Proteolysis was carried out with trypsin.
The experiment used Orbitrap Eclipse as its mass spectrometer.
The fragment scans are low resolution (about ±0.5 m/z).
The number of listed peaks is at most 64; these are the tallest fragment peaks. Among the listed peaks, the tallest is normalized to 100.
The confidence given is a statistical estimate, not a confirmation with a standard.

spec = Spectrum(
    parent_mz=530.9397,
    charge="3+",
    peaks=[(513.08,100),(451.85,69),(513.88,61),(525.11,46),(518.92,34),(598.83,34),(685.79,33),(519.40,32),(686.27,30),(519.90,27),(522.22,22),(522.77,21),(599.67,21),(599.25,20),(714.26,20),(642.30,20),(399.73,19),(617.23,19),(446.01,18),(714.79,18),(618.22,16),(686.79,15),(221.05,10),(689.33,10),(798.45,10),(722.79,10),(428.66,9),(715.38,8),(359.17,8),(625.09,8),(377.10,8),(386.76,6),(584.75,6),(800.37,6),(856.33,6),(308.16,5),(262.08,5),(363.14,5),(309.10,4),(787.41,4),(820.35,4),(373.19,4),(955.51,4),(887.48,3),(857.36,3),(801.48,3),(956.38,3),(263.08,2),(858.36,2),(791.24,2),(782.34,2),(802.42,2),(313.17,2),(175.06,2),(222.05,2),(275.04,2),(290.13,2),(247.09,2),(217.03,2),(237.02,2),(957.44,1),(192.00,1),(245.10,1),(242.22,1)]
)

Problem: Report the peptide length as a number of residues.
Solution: Length: 14 residues.

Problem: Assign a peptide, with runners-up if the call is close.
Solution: YGSSPM[Oxidation]INLRPPSR
Confidence in the match: very likely, 95%
Also possible: none

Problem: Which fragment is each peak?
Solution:
m/z 262.08: y2
m/z 359.17: y3
m/z 363.14: y6^2
m/z 598.83: y10^2
m/z 399.73: y10^3
m/z 642.30: y11^2
m/z 428.66: y11^3
m/z 685.79: y12^2
m/z 714.26: y13^2
m/z 221.05: b2
m/z 308.16: b3
m/z 617.23: b11^2
m/z 525.11: p-H2O^3